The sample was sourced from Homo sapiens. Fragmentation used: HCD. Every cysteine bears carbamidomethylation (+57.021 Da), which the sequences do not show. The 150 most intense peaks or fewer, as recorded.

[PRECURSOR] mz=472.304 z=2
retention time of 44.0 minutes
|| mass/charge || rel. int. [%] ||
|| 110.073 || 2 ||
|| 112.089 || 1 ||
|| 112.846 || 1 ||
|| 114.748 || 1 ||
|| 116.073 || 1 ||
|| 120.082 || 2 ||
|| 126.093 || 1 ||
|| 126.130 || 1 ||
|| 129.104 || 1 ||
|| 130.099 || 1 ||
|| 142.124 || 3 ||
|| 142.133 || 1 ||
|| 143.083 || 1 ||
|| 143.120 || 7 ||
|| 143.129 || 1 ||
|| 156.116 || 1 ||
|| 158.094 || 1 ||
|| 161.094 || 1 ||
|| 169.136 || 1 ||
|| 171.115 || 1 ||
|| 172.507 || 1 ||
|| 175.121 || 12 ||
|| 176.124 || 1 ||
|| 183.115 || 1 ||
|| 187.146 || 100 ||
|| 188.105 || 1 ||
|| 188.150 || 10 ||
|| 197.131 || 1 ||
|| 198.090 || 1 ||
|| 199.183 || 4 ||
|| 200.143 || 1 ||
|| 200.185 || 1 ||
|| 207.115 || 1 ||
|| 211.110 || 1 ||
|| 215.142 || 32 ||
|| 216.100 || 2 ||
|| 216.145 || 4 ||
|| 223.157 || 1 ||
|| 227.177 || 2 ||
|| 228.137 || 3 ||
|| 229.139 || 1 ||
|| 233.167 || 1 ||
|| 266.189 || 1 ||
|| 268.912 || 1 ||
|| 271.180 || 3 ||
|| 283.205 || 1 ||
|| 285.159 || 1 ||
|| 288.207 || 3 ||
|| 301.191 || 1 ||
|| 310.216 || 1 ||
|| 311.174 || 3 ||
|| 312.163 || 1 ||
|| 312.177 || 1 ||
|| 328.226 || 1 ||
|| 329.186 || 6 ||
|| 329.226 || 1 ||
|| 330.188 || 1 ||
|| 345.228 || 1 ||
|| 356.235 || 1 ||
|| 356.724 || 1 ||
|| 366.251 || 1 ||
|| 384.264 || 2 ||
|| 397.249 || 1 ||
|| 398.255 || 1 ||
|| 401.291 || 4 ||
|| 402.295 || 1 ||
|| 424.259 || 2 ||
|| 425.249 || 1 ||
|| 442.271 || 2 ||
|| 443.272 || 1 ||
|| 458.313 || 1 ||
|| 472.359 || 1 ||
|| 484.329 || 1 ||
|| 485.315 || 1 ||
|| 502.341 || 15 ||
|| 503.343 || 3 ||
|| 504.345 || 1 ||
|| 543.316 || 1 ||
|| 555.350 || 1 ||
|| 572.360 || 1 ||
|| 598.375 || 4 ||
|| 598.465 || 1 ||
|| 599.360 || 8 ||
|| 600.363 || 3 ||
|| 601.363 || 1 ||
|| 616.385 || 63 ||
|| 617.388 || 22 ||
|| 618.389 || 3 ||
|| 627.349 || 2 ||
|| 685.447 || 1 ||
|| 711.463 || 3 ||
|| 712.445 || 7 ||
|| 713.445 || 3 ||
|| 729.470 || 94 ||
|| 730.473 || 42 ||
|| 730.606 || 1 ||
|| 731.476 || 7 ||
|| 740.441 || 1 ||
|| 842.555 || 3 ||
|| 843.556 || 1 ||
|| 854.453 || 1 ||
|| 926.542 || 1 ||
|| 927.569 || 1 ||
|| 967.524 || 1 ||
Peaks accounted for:
y1 +R 175.121
y2 +I 288.207
y3 +L 401.291
y4 +T 502.341
y5 +N 616.385
y6 +I 729.470
y7 +L 842.555
b2 +TL 215.142
b3 +I 328.226
b4 +N 442.271
b5 +T 543.316
y1-NH3 158.094
y2-NH3 271.180
y3-NH3 384.264
y4-H2O 484.329
y4-NH3 485.315
y5-H2O 598.375
y5-NH3 599.360
y6-H2O 711.463
y6-NH3 712.445
y6-H2O 2+ 356.235
y6-NH3 2+ 356.724
b2-H2O 197.131
b3-H2O 310.216
b4-H2O 424.259
b4-NH3 425.249
a2 187.146
internal NT-CO 188.105
internal NT-H2O 198.090
internal LI-CO 199.183
internal IN-CO 200.143
internal NT 216.100
internal LI 227.177
internal IN 228.137
internal INT-H2O 311.174
internal INT 329.186
imm R-NH3 112.089
y1 isotope 176.124
a2 isotope 188.150
internal LI-CO isotope 200.185
b2 isotope 216.145
internal IN isotope 229.139
internal INT-H2O isotope 312.177
b3 isotope 329.226
internal INT isotope 330.188
y3 isotope 402.295
b4 isotope 443.272
y4 isotope 503.343
y4 2nd isotope 504.345
y5-NH3 isotope 600.363
y5-NH3 2nd isotope 601.363
y5 isotope 617.388
y5 2nd isotope 618.389
y6-NH3 isotope 713.445
y6 isotope 730.473
y6 2nd isotope 731.476
y7 isotope 843.556
Top hit: TLINTLIR - very high, 99%
Modified residues: none; Elemental formula: C42H78N12O12; Organism: Homo sapiens